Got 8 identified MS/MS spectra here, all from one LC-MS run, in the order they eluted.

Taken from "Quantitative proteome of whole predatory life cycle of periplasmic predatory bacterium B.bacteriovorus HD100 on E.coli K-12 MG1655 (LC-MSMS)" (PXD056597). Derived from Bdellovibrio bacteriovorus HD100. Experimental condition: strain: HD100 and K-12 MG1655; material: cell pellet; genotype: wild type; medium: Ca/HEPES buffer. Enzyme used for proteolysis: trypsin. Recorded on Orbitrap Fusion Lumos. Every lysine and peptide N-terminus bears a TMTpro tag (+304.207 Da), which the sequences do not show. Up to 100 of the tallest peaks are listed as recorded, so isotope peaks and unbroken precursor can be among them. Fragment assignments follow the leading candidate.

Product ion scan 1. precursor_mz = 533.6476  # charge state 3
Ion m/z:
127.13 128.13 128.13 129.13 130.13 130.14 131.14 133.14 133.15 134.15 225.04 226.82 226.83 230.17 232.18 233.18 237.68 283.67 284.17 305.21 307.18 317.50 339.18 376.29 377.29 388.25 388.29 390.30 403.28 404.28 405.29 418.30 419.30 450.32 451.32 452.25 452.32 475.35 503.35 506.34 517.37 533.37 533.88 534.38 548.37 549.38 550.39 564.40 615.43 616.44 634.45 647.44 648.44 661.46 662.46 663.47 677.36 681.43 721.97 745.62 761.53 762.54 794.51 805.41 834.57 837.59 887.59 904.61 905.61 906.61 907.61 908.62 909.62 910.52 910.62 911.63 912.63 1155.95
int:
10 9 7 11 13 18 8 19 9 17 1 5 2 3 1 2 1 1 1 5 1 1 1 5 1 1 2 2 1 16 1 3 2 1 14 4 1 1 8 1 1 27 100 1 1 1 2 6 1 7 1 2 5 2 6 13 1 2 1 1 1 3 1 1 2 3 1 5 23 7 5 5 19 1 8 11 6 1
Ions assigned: 451.32 [y(1) +K]; 550.39 [y(2) +V]; 681.43 [y(3) +M]; 794.51 [y(4) +I]; 452.25 [b(1) +M(+15.99)]; 677.36 [b(3) +PQ]; 805.41 [b(4) +Q]; 305.21 [tag ion]; 127.13 [tag reporter]; 128.13 [tag reporter]; 128.13 [tag reporter]; 129.13 [tag reporter]; 130.13 [tag reporter]; 130.14 [tag reporter]; 131.14 [tag reporter]; 133.14 [tag reporter]; 133.15 [tag reporter]; 134.15 [tag reporter]; 452.32 [y(1) isotope]
Putative peptide: M(+15.99)PQQIMVK
Estimated confidence: 0.90
Alternative assignments: none
Modifications: oxidation on M1; Formula: C58[13C]14H125N13[15N]4O18S2; Theoretical neutral mass: 1597.9181 Da; Share of listed intensity explained: 31%

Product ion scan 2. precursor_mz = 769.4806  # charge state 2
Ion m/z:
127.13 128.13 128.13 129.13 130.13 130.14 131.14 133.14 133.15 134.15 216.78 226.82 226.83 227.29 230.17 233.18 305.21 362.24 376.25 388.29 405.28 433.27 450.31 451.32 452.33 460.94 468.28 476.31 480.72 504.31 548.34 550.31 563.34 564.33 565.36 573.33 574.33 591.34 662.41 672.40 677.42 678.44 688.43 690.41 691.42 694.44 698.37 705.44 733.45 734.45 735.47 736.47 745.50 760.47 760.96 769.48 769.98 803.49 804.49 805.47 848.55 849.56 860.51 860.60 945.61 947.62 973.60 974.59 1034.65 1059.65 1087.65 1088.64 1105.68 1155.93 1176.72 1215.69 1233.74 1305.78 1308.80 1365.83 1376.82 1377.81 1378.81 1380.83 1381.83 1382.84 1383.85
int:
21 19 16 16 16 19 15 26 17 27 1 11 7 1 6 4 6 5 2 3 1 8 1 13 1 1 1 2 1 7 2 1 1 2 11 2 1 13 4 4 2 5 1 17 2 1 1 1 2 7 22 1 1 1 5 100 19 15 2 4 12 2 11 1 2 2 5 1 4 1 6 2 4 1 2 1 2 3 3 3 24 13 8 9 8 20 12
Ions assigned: 451.32 [y(1) +K]; 565.36 [y(2) +N]; 678.44 [y(3) +L]; 735.47 [y(4) +G]; 848.55 [y(5) +I]; 947.62 [y(6) +V]; 1034.65 [y(7) +S]; 1105.68 [y(8) +A]; 1176.72 [y(9) +A]; 362.24 [b(1) +G]; 433.27 [b(2) +A]; 504.31 [b(3) +A]; 591.34 [b(4) +S]; 690.41 [b(5) +V]; 803.49 [b(6) +I]; 860.51 [b(7) +G]; 973.60 [b(8) +L]; 1087.65 [b(9) +N]; 548.34 [y(2)-NH3]; 573.33 [b(4)-H2O]; 672.40 [b(5)-H2O]; 405.28 [a(2)]; 476.31 [a(3)]; 563.34 [a(4)]; 662.41 [a(5)]; 945.61 [a(8)]; 1059.65 [a(9)]; 760.47 [precursor-H2O++]; 760.96 [precursor-NH3++]; 769.48 [precursor++]; 305.21 [tag ion]; 127.13 [tag reporter]; 128.13 [tag reporter]; 128.13 [tag reporter]; 129.13 [tag reporter]; 130.13 [tag reporter]; 130.14 [tag reporter]; 131.14 [tag reporter]; 133.14 [tag reporter]; 133.15 [tag reporter]; 134.15 [tag reporter]; 691.42 [b(5) isotope]; 736.47 [y(4) isotope]; 769.98 [precursor++ isotope]; 804.49 [b(6) isotope]; 849.56 [y(5) isotope]; 974.59 [b(8) isotope]; 1088.64 [b(9) isotope]
Putative peptide: GAASVIGLNK
Estimated confidence: 0.99
Alternative assignments: none
Modifications: only the fixed ones; Formula: C56[13C]14H122N14[15N]4O19; Theoretical neutral mass: 1536.9485 Da; Share of listed intensity explained: 75%

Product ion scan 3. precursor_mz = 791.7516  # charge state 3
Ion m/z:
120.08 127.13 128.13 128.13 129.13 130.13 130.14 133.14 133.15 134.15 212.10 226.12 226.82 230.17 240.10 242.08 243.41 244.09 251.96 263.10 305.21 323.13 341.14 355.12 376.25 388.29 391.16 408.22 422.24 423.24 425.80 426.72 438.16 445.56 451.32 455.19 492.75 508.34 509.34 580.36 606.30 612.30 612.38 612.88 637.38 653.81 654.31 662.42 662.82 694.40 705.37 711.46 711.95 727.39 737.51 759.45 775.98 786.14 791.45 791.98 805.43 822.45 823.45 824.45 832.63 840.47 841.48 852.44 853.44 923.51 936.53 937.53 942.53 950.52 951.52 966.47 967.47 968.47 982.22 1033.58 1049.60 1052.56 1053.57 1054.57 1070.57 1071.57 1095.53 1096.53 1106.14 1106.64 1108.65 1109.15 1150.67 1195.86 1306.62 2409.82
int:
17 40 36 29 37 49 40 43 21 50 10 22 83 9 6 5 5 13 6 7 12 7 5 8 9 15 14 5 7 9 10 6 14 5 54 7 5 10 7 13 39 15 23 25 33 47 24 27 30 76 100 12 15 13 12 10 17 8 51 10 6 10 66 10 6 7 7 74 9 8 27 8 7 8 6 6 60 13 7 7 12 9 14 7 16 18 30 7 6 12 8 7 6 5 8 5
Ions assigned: 451.32 [y(1) +K]; 580.36 [y(2) +E]; 637.38 [y(3) +G]; 694.40 [y(4) +G]; 823.45 [y(5) +E]; 936.53 [y(6) +I]; 1049.60 [y(7) +L]; 1150.67 [y(8) +T]; 376.25 [b(1) +A]; 606.30 [b(3) +DD]; 705.37 [b(4) +V]; 852.44 [b(5) +F]; 967.47 [b(6) +D]; 1095.53 [b(7) +Q]; 805.43 [y(5)-H2O]; 1306.62 [b(9)-H2O]; 824.45 [a(5)]; 244.09 [internal DQ]; 263.10 [internal FD]; 391.16 [internal FDQ]; 120.08 [immonium F]; 305.21 [tag ion]; 127.13 [tag reporter]; 128.13 [tag reporter]; 128.13 [tag reporter]; 129.13 [tag reporter]; 130.13 [tag reporter]; 130.14 [tag reporter]; 133.14 [tag reporter]; 133.15 [tag reporter]; 134.15 [tag reporter]; 853.44 [b(5) isotope]; 937.53 [y(6) isotope]; 968.47 [b(6) isotope]; 1096.53 [b(7) isotope]
Putative peptide: ADDVFDQQTLIEGGEK
Estimated confidence: 0.99
Alternative assignments: none
Modifications: only the fixed ones; Formula: C91[13C]14H167N21[15N]4O36; Theoretical neutral mass: 2372.2357 Da; Share of listed intensity explained: 57%

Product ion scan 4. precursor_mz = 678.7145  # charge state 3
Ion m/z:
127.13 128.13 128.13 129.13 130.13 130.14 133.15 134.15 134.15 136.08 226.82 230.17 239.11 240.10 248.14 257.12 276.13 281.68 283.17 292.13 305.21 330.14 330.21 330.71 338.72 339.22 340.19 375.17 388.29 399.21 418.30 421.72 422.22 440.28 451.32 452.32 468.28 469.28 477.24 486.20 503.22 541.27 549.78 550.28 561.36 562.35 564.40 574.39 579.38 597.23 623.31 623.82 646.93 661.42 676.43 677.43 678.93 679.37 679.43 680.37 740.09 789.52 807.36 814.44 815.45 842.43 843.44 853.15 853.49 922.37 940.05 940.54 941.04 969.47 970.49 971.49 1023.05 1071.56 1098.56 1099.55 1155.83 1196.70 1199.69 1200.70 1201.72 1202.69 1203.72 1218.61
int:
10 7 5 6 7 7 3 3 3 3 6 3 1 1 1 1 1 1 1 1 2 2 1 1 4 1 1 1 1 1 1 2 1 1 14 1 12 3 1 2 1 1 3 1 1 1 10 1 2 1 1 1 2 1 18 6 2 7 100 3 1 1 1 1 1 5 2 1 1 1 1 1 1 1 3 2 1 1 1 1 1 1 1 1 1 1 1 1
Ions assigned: 451.32 [y(1) +K]; 579.38 [y(2) +Q]; 676.43 [y(3) +P]; 338.72 [y(3)++]; 789.52 [y(4) +I]; 468.28 [b(1) +Y]; 842.43 [b(4) +PNY]; 970.49 [b(5) +Q]; 1098.56 [b(6) +Q]; 562.35 [y(2)-NH3]; 281.68 [y(2)-NH3++]; 330.21 [y(3)-NH3++]; 440.28 [a(1)]; 814.44 [a(4)]; 248.14 [internal QF-CO]; 257.12 [internal QQ]; 276.13 [internal QF]; 292.13 [internal YQ]; 375.17 [internal PNY]; 503.22 [internal PNYQ]; 136.08 [immonium Y]; 305.21 [tag ion]; 127.13 [tag reporter]; 128.13 [tag reporter]; 128.13 [tag reporter]; 129.13 [tag reporter]; 130.13 [tag reporter]; 130.14 [tag reporter]; 133.15 [tag reporter]; 134.15 [tag reporter]; 134.15 [tag reporter]; 330.71 [y(3)-NH3++ isotope]; 339.22 [y(3)++ isotope]; 452.32 [y(1) isotope]; 469.28 [b(1) isotope]; 677.43 [y(3) isotope]; 815.45 [a(4) isotope]; 843.44 [b(4) isotope]; 971.49 [b(5) isotope]; 1099.55 [b(6) isotope]
Putative peptide: YPNYQQFIPQK
Estimated confidence: 0.99
Alternative assignments: none
Modifications: only the fixed ones; Formula: C84[13C]14H146N18[15N]4O24; Theoretical neutral mass: 2033.1231 Da; Share of listed intensity explained: 46%

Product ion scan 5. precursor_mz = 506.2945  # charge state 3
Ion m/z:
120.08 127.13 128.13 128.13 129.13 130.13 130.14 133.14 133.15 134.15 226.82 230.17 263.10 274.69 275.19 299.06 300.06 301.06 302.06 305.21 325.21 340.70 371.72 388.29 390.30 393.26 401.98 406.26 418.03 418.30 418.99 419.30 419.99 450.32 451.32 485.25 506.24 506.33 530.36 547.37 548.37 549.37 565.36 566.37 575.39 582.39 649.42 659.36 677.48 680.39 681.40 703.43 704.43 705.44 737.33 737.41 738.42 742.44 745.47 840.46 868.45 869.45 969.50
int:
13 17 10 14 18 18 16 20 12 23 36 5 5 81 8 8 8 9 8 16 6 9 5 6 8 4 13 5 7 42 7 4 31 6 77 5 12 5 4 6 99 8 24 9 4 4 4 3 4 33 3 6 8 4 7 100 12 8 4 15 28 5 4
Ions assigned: 451.32 [y(1) +K]; 548.37 [y(2) +P]; 274.69 [y(2)++]; 649.42 [y(3) +T]; 325.21 [y(3)++]; 418.30 [b(1) +L]; 565.36 [b(2) +F]; 680.39 [b(3) +D]; 737.41 [b(4) +G]; 868.45 [b(5) +M]; 969.50 [b(6) +T]; 530.36 [y(2)-H2O]; 390.30 [a(1)]; 840.46 [a(5)]; 263.10 [internal FD]; 120.08 [immonium F]; 305.21 [tag ion]; 127.13 [tag reporter]; 128.13 [tag reporter]; 128.13 [tag reporter]; 129.13 [tag reporter]; 130.13 [tag reporter]; 130.14 [tag reporter]; 133.14 [tag reporter]; 133.15 [tag reporter]; 134.15 [tag reporter]; 275.19 [y(2)++ isotope]; 419.30 [b(1) isotope]; 549.37 [y(2) isotope]; 566.37 [b(2) isotope]; 681.40 [b(3) isotope]; 738.42 [b(4) isotope]; 869.45 [b(5) isotope]
Putative peptide: LFDGMTPK
Estimated confidence: 0.99
Alternative assignments: none
Modifications: only the fixed ones; Formula: C57[13C]14H115N11[15N]4O18S; Theoretical neutral mass: 1515.8616 Da; Share of listed intensity explained: 75%

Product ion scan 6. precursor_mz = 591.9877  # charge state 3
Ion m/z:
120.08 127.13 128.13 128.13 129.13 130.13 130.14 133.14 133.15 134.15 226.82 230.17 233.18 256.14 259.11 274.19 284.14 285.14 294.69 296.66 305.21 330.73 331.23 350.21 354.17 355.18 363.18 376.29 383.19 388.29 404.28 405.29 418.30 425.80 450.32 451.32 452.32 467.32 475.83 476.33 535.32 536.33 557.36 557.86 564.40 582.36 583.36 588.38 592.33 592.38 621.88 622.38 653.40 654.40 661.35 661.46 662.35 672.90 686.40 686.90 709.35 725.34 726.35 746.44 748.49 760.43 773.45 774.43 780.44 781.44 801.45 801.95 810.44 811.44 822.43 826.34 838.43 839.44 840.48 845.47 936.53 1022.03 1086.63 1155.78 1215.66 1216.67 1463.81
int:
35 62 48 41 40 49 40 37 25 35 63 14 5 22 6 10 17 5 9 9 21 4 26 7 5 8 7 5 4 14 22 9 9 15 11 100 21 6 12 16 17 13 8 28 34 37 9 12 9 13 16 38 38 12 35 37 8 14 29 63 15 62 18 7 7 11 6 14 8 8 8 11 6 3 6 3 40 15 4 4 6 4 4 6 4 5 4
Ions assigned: 451.32 [y(1) +K]; 582.36 [y(2) +M]; 653.40 [y(3) +A]; 936.53 [y(5) +PW]; 725.34 [b(4)]; 838.43 [b(5) +L]; 661.35 [b(4)-CH4SO]; 774.43 [b(5)-CH4SO]; 355.18 [internal PWA]; 305.21 [tag ion]; 127.13 [tag reporter]; 128.13 [tag reporter]; 128.13 [tag reporter]; 129.13 [tag reporter]; 130.13 [tag reporter]; 130.14 [tag reporter]; 133.14 [tag reporter]; 133.15 [tag reporter]; 134.15 [tag reporter]; 452.32 [y(1) isotope]; 583.36 [y(2) isotope]; 654.40 [y(3) isotope]; 662.35 [b(4)-CH4SO isotope]; 726.35 [b(4) isotope]
Putative peptide: M(+15.99)GTDLPWAMK
Estimated confidence: 0.98
Alternative assignments: none
Modifications: oxidation on M1; Formula: C67[13C]14H130N14[15N]4O21S2; Theoretical neutral mass: 1772.9450 Da; Share of listed intensity explained: 49%

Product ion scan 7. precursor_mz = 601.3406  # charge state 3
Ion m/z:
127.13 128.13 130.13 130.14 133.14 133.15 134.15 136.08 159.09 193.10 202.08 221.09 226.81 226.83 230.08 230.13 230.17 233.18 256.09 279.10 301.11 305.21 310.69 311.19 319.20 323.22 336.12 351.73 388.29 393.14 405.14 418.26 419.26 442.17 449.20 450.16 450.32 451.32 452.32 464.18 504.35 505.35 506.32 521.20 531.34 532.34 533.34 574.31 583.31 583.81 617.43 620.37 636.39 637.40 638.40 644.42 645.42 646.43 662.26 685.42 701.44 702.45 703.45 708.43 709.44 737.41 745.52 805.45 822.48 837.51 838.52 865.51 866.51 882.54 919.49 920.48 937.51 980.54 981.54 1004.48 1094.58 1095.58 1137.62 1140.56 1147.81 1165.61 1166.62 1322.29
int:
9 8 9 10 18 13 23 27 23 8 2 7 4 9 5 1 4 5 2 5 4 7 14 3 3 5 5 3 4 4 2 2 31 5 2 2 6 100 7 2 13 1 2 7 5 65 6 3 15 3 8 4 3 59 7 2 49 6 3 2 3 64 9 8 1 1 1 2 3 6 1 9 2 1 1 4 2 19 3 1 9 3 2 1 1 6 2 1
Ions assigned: 451.32 [y(1) +K]; 637.40 [y(2) +W]; 319.20 [y(2)++]; 708.43 [y(3) +A]; 822.48 [y(4) +N]; 937.51 [y(5) +D]; 419.26 [b(1) +N]; 532.34 [b(2) +L]; 645.42 [b(3) +L]; 702.45 [b(4) +G]; 865.51 [b(5) +Y]; 980.54 [b(6) +D]; 1094.58 [b(7) +N]; 1165.61 [b(8) +A]; 620.37 [y(2)-NH3]; 310.69 [y(2)-NH3++]; 805.45 [y(4)-NH3]; 919.49 [y(5)-H2O]; 920.48 [y(5)-NH3]; 1140.56 [y(7)-NH3]; 685.42 [b(4)-NH3]; 504.35 [a(2)]; 617.43 [a(3)]; 837.51 [a(5)]; 1137.62 [a(8)]; 193.10 [internal GY-CO]; 202.08 [internal DN-CO]; 221.09 [internal GY]; 230.08 [internal DN]; 279.10 [internal YD]; 301.11 [internal DNA]; 336.12 [internal GYD]; 393.14 [internal YDN]; 449.20 [internal LGYD]; 450.16 [internal GYDN]; 464.18 [internal YDNA]; 136.08 [immonium Y]; 159.09 [immonium W]; 305.21 [tag ion]; 127.13 [tag reporter]; 128.13 [tag reporter]; 130.13 [tag reporter]; 130.14 [tag reporter]; 133.14 [tag reporter]; 133.15 [tag reporter]; 134.15 [tag reporter]; 311.19 [y(2)-NH3++ isotope]; 452.32 [y(1) isotope]; 505.35 [a(2) isotope]; 533.34 [b(2) isotope]; 638.40 [y(2) isotope]; 646.43 [b(3) isotope]; 703.45 [b(4) isotope]; 709.44 [y(3) isotope]; 838.52 [a(5) isotope]; 866.51 [b(5) isotope]; 981.54 [b(6) isotope]; 1095.58 [b(7) isotope]; 1166.62 [b(8) isotope]
Putative peptide: NLLGYDNAWK
Estimated confidence: 0.99
Alternative assignments: none
Modifications: only the fixed ones; Formula: C71[13C]14H130N16[15N]4O22; Theoretical neutral mass: 1801.0020 Da; Share of listed intensity explained: 88%

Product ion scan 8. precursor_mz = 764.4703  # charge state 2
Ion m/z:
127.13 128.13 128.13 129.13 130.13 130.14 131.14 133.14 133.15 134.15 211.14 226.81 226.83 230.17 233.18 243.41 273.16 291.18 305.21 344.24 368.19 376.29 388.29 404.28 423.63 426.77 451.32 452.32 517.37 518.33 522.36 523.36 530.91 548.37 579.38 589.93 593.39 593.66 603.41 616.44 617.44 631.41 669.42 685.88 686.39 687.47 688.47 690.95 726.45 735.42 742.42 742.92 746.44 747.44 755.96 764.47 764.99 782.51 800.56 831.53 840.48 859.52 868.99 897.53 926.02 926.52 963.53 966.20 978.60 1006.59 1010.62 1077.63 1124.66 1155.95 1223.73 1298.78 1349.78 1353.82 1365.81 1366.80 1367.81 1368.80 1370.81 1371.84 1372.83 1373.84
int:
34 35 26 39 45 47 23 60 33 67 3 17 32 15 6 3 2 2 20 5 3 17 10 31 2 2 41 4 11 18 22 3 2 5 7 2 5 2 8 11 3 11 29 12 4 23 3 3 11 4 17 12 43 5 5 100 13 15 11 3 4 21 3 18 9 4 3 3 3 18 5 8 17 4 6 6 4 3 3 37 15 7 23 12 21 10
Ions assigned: 451.32 [y(1) +K]; 522.36 [y(2) +A]; 669.42 [y(3) +F]; 782.51 [y(4) +I]; 897.53 [y(5) +D]; 1010.62 [y(6) +I]; 1124.66 [y(7) +N]; 404.28 [b(1) +V]; 518.33 [b(2) +N]; 631.41 [b(3) +I]; 746.44 [b(4) +D]; 859.52 [b(5) +I]; 1006.59 [b(6) +F]; 1077.63 [b(7) +A]; 376.29 [a(1)]; 603.41 [a(3)]; 831.53 [a(5)]; 755.96 [precursor-NH3++]; 764.47 [precursor++]; 305.21 [tag ion]; 127.13 [tag reporter]; 128.13 [tag reporter]; 128.13 [tag reporter]; 129.13 [tag reporter]; 130.13 [tag reporter]; 130.14 [tag reporter]; 131.14 [tag reporter]; 133.14 [tag reporter]; 133.15 [tag reporter]; 134.15 [tag reporter]; 452.32 [y(1) isotope]; 747.44 [b(4) isotope]
Putative peptide: VNIDIFAK
Estimated confidence: 0.90
Alternative assignments: VNIDLFAK, probability 0.05
Modifications: only the fixed ones; Formula: C59[13C]14H120N12[15N]4O18; Theoretical neutral mass: 1526.9318 Da; Share of listed intensity explained: 66%